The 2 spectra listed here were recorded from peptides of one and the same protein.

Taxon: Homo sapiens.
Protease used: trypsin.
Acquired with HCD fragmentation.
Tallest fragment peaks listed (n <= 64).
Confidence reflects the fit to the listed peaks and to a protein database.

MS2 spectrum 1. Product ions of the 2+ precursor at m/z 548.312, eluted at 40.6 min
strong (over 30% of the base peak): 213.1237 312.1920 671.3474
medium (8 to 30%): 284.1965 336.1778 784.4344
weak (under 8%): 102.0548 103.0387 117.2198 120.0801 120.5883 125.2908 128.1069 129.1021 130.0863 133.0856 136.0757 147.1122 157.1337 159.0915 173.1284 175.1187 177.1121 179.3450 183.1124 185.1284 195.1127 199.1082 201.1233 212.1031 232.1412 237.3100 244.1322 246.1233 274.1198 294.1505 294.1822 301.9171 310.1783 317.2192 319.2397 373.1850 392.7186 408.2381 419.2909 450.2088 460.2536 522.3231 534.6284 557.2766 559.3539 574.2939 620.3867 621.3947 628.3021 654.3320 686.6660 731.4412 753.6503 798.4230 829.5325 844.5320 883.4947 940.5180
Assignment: [Acetyl]-LGVIPNVEGR [99%]
Assignments: {"102.0548": "immonium E", "128.1069": "a(1)", "175.1187": "y(1)", "185.1284": "a(2)", "195.1127": "b(2)-18", "212.1031": "PN internal", "213.1237": "b(2)", "232.1412": "y(2)", "284.1965": "a(3)", "294.1822": "b(3)-18", "312.1920": "b(3)", "336.1778": "y(6)^2+", "392.7186": "y(7)^2+", "460.2536": "y(4)", "522.3231": "b(5)", "574.2939": "y(5)", "671.3474": "y(6)", "784.4344": "y(7)", "883.4947": "y(8)", "940.5180": "y(9)"}

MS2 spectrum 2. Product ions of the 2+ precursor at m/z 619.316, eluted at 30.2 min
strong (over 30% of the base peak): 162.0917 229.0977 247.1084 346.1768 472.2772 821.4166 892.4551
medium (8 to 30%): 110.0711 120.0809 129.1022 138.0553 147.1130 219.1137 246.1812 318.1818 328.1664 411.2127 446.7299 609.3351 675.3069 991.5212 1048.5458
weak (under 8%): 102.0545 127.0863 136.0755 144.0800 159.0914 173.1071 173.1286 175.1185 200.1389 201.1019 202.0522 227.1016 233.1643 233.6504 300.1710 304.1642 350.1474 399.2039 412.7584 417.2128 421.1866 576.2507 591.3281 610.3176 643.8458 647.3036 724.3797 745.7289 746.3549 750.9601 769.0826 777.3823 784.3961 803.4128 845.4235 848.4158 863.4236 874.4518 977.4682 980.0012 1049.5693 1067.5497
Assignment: [Acetyl]-FGVAPDHPEVK [99%]
Assignments: {"102.0545": "immonium E", "110.0711": "immonium H", "120.0809": "immonium F", "129.1022": "y(1)-18", "147.1130": "y(1)", "162.0917": "a(1)", "219.1137": "a(2)", "227.1016": "PE internal", "229.0977": "b(2)-18", "246.1812": "y(2)", "247.1084": "b(2)", "318.1818": "a(3)", "328.1664": "b(3)-18", "346.1768": "b(3)", "350.1474": "PDH internal", "399.2039": "b(4)-18", "411.2127": "y(7)^2+", "417.2128": "b(4)", "421.1866": "APDH internal", "446.7299": "y(8)^2+", "472.2772": "y(4)", "591.3281": "y(5)-18", "609.3351": "y(5)", "675.3069": "PDHPEV internal", "803.4128": "y(7)-18", "821.4166": "y(7)", "892.4551": "y(8)", "991.5212": "y(9)", "1048.5458": "y(10)"}

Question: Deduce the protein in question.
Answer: NADPH:adrenodoxin oxidoreductase, mitochondrial (FDXR, P22570).

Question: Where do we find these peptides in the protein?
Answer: FGVAPDHPEVK (80-90), LGVIPNVEGR (377-386).

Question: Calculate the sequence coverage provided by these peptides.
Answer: 4% of the protein: 21 of 491 residues.